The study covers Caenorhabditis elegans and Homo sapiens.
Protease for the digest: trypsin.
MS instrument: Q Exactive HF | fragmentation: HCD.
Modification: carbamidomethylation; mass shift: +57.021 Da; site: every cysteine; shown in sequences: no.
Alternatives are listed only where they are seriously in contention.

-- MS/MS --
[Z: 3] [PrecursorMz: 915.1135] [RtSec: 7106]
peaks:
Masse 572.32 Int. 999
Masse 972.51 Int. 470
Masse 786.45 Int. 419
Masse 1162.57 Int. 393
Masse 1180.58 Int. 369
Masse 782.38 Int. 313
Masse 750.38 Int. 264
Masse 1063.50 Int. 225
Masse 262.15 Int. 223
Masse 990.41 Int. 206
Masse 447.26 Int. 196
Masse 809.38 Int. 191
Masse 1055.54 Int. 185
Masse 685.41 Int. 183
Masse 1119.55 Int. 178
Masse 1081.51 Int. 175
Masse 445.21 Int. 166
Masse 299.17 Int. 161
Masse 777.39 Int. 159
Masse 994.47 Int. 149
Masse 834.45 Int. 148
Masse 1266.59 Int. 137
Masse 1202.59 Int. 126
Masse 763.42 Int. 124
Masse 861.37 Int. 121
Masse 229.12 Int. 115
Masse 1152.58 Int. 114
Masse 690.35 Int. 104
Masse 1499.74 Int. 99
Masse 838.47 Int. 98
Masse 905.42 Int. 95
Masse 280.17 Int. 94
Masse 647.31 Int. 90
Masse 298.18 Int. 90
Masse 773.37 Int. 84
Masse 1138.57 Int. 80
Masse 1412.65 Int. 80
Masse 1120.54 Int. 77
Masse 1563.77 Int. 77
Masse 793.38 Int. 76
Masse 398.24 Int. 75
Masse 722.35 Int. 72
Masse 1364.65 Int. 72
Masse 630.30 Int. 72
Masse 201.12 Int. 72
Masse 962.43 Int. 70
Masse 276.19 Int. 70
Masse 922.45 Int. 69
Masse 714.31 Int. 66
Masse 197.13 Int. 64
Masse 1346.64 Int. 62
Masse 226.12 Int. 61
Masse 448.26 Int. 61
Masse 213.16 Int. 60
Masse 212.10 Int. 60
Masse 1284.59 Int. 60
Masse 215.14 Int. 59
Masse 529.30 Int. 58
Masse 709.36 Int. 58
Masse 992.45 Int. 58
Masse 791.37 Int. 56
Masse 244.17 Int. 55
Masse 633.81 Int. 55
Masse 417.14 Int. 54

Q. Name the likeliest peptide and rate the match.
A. GLQVVEHACSVPSLM[Oxidation]M[Oxidation]GETLPNVSR 99%

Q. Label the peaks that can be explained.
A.
m/z 572.32: y5
m/z 972.51: y9
m/z 786.45: y7
m/z 1162.57: b11-H2O
m/z 1180.58: b11
m/z 782.38: y14++
m/z 750.38: y14-CH4SO++
m/z 1063.50: b10-H2O
m/z 262.15: y2
m/z 685.41: y6
m/z 1119.55: y10
m/z 1081.51: b10
m/z 299.17: b3
m/z 994.47: b9
m/z 834.45: b8
m/z 1266.59: y11
m/z 1202.59: y11-CH4SO
m/z 763.42: b7
m/z 229.12: internal-VE
m/z 280.17: internal-PSL-H2O
m/z 298.18: internal-PSL
m/z 773.37: y14-H2O++
m/z 1563.77: y14
m/z 398.24: b4
m/z 1364.65: b13
m/z 630.30: b12-H2O++
m/z 201.12: internal-SL
m/z 197.13: internal-VP
m/z 1346.64: b13-H2O
m/z 212.10: internal-PN
m/z 215.14: internal-TL
m/z 633.81: y11++

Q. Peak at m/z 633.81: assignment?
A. For m/z 633.81, the assignment is y11++: the last 11 residues (MMGETLPNVSR), charge 2+.

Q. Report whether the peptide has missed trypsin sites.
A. It has none.

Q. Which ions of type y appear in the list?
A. y2, y5, y6, y7, y9, y10, y11 and y14.